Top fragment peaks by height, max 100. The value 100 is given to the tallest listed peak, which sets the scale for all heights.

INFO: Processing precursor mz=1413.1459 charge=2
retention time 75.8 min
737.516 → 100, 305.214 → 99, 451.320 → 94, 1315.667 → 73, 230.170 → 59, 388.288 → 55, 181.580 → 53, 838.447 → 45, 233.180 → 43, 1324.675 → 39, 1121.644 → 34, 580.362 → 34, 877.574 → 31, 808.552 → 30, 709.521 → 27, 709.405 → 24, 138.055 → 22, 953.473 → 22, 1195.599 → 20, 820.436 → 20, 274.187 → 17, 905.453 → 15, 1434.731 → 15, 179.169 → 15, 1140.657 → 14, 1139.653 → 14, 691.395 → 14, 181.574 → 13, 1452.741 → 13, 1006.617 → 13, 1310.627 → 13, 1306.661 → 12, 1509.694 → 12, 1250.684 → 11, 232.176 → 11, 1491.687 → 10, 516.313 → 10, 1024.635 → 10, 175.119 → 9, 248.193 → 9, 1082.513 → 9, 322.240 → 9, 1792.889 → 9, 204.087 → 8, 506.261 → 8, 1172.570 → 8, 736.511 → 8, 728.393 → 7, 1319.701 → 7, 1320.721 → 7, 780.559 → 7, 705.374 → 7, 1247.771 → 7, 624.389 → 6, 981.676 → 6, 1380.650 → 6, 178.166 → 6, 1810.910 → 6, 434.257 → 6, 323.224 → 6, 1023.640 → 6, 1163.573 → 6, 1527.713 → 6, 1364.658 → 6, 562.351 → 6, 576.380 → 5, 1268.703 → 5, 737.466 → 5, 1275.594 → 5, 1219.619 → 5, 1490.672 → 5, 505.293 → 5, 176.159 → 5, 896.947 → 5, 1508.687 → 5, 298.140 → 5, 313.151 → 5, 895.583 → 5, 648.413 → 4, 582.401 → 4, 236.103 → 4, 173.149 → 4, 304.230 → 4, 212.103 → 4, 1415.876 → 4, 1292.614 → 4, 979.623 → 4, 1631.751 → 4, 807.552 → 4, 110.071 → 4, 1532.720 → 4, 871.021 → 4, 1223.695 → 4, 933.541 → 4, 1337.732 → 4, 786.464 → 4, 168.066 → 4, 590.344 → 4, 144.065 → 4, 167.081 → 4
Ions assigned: 737.516 -> b1, 305.214 -> tag ion, 451.320 -> y1, 838.447 -> y4, 1121.644 -> b5-H3PO4, 580.362 -> y2, 877.574 -> b3-H3PO4, 808.552 -> b2, 709.521 -> a1, 709.405 -> y3, 953.473 -> y5, 1195.599 -> y7, 820.436 -> y4-H2O, 691.395 -> y3-H2O, 1006.617 -> b4-H3PO4, 1310.627 -> y8, 1250.684 -> b6-H3PO4, 1082.513 -> y6, 780.559 -> a2, 562.351 -> y2-H2O, 1219.619 -> b5, 1508.687 -> y10-H3PO4, 1292.614 -> y8-H2O, 1532.720 -> b8-H3PO4
Ranking:
#1 [TMTpro]-K[TMTpro]AS[Phospho]EDES[Phospho]DLEDEEEK[TMTpro] | 0.99
Molecular formula: C93[13C]21H186N20[15N]6O51P2
Monoisotopic mass: 2824.2762 Da
Error: +0.4 ppm
Share of listed intensity explained: 45%
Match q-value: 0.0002
Measured neutral mass: 2824.277 Da
Order not shown by the fragments: S3-D5, E6-S7

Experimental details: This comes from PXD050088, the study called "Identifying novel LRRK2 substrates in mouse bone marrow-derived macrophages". organism=Mus musculus. Digestion protease: trypsin. Acquired on Orbitrap Eclipse with HCD.